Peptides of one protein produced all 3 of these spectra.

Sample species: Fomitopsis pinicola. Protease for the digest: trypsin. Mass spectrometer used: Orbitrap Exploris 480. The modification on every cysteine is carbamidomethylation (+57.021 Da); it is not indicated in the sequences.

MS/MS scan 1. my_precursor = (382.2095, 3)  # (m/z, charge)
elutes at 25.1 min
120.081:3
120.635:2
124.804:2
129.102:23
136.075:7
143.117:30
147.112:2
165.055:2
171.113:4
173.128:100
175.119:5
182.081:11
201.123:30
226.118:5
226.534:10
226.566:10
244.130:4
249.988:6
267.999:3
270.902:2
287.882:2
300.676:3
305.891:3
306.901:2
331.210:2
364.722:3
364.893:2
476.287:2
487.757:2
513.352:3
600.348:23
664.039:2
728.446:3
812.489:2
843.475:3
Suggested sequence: GLMDKPTNIR [0.99]
Interpreted peaks: {"143.117": "a2", "171.113": "b2", "175.119": "y1", "300.676": "y5++", "364.722": "y6++", "487.757": "y8++", "600.348": "y5", "728.446": "y6", "843.475": "y7"}

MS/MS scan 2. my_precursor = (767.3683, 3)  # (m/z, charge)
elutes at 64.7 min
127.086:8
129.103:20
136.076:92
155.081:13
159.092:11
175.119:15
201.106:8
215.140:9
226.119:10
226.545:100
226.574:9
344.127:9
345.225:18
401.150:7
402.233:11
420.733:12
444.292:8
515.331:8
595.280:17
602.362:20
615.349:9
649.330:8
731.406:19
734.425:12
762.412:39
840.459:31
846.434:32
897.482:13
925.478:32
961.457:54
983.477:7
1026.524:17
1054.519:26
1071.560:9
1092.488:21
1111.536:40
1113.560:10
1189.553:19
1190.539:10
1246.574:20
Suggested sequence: YRVETLYEGPMDDESAVGIR [0.99]
Interpreted peaks: {"127.086": "int(GP-CO)", "136.076": "imm(Y)", "155.081": "int(GP)", "175.119": "y1", "215.140": "int(TL)", "344.127": "int(PMD)", "345.225": "y3", "401.150": "int(GPMD)", "444.292": "y4", "515.331": "y5", "595.280": "y11++", "602.362": "y6", "649.330": "b5", "731.406": "y7", "734.425": "a6", "762.412": "b6", "846.434": "y8", "897.482": "a7", "925.478": "b7", "961.457": "y9", "1026.524": "a8", "1054.519": "b8", "1092.488": "y10", "1111.536": "b9", "1189.553": "y11", "1246.574": "y12"}

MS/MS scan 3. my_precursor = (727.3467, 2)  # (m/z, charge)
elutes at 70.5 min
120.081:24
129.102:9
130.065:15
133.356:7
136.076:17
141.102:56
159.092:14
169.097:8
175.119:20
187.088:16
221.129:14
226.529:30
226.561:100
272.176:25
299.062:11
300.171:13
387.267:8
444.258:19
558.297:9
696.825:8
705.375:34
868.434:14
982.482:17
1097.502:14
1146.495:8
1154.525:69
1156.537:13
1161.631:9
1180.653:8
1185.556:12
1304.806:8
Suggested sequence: LWGDNYFNPATR [0.99]
Interpreted peaks: {"120.081": "imm(F)", "136.076": "imm(Y)", "141.102": "int(PA-CO)", "159.092": "imm(W)", "169.097": "int(PA)", "175.119": "y1", "272.176": "a2", "300.171": "b2", "444.258": "y4", "558.297": "y5", "705.375": "y6", "868.434": "y7", "982.482": "y8", "1097.502": "y9", "1154.525": "y10"}

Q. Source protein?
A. Elongation factor 2 (FOMPIDRAFT_1023239, S8E972, Fomitopsis schrenkii).

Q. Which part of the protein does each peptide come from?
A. GLMDKPTNIR (11-20), LWGDNYFNPATR (244-255), YRVETLYEGPMDDESAVGIR (351-370).

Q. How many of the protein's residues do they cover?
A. Residue count: 42 covered of 842 total (5%).